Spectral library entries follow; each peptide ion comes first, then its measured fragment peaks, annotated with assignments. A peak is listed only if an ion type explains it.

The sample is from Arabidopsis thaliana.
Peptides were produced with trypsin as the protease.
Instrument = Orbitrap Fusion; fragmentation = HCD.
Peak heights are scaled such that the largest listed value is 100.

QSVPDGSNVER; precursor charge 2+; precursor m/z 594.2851
101.070  1 [a1]
175.119  7 [y1]
185.092  1 [internal PD-CO]
188.103  3 [a2]
198.087  15 [b2-H2O]
199.071  2 [b2-NH3]
213.087  5 [internal PD]
216.098  13 [b2]
297.156  22 [b3-H2O]
298.139  3 [b3-NH3]
304.161  2 [y2]
315.166  12 [b3]
403.229  1 [y3]
428.201  4 [y8-H2O++]
437.206  34 [y8++]
486.740  2 [y9++]
509.238  2 [b5-H2O]
517.269  1 [y4]
585.281  19 [precursor-H2O++]
604.301  1 [y5]
661.326  33 [y6]
776.352  15 [y7]
855.397  2 [y8-H2O]
856.374  3 [y8-NH3]
873.405  100 [y8]
972.473  9 [y9]
1059.508  3 [y10]
Confidence: firm

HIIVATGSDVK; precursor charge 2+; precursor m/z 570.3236
84.081  4 [immonium K-NH3]
86.097  14 [immonium L/I]
110.073  50 [immonium H]
129.104  10 [y1-H2O]
130.088  7 [y1-NH3]
147.115  17 [y1]
223.159  100 [a2]
246.185  24 [y2]
251.154  59 [b2]
346.230  21 [b3-H2O]
361.139  4 [internal TGSD]
364.241  16 [b3]
463.312  8 [b4]
505.272  7 [y5]
534.347  9 [b5]
606.320  11 [y6]
677.359  19 [y7]
776.429  25 [y8]
889.514  81 [y9]
894.482  12 [b9]
1002.601  17 [y10]
Confidence: firm

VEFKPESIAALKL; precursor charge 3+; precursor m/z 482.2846
102.055  13 [immonium E]
120.081  15 [immonium F]
201.123  100 [a2]
227.102  22 [internal PE]
229.118  53 [b2]
242.187  32 [y2-H2O]
243.170  11 [y2-NH3]
260.197  78 [y2]
276.172  41 [internal FK]
296.124  13 [internal PES-H2O]
314.136  19 [internal PES]
373.283  27 [y3]
400.207  14 [b7-H2O++]
444.315  22 [y4]
471.285  12 [y9++]
498.255  16 [internal PESIA]
515.357  55 [y5]
569.294  19 [internal PESIAA]
715.474  16 [y7]
817.410  29 [b7]
941.569  83 [y9]
Confidence: firm

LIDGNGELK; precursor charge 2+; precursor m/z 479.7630
84.044  1 [immonium E-H2O]
84.080  7 [immonium K-NH3]
86.096  100 [immonium L/I]
129.102  3 [y1-H2O]
130.086  3 [y1-NH3]
147.112  1 [y1]
199.180  98 [a2]
201.123  2 [internal ID-CO]
227.175  14 [b2]
229.118  2 [internal ID]
286.140  1 [internal IDG]
342.202  2 [b3]
358.170  1 [y7-NH3++]
560.303  5 [y5]
617.324  28 [y6]
714.339  5 [y7-H2O]
715.324  4 [y7-NH3]
732.350  100 [y7]
845.433  13 [y8]
Confidence: firm